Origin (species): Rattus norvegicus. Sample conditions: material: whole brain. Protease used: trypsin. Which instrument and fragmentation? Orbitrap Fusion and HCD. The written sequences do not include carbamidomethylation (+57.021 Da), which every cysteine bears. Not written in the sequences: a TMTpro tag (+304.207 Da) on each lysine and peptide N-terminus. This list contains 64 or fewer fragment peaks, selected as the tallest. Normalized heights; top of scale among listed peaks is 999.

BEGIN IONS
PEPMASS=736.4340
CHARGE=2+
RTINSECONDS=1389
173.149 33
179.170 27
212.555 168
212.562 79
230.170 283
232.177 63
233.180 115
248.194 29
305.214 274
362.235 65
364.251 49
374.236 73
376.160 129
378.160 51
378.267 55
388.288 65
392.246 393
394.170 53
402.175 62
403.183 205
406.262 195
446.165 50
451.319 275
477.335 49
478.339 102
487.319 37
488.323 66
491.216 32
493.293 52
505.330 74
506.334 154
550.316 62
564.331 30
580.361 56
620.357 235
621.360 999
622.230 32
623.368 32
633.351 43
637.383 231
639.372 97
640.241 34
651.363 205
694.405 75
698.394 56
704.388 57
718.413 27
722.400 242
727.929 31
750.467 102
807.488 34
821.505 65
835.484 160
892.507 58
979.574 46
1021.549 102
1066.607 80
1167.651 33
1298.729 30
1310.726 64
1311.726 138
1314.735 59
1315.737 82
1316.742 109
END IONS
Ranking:
#1 TSGTALGEK [very high, 99%]
Modifications: only the fixed ones; Calculated monoisotopic mass: 1470.8539 Da; Mass error: -0.3 ppm; Matched intensity: 39%; Bonds covered: 8 of 8; Protein: Elongin-A (Eloa, Q63187); Location: 422-430; Precursor neutral mass: 1470.853 Da
Fragment assignments: 305.21 (tag ion) | 378.27 (a1+) | 406.26 (b1+) | 451.32 (y1+) | 493.29 (b2+) | 550.32 (b3+) | 580.36 (y2+) | 620.36 (y3-NH3+) | 623.37 (a4+) | 633.35 (b4-H2O+) | 637.38 (y3+) | 651.36 (b4+) | 694.41 (a5+) | 704.39 (b5-H2O+) | 722.40 (b5+) | 750.47 (y4+) | 807.49 (a6+) | 821.51 (y5+) | 835.48 (b6+) | 892.51 (b7+) | 979.57 (y7+) | 1021.55 (b8+) | 1066.61 (y8+)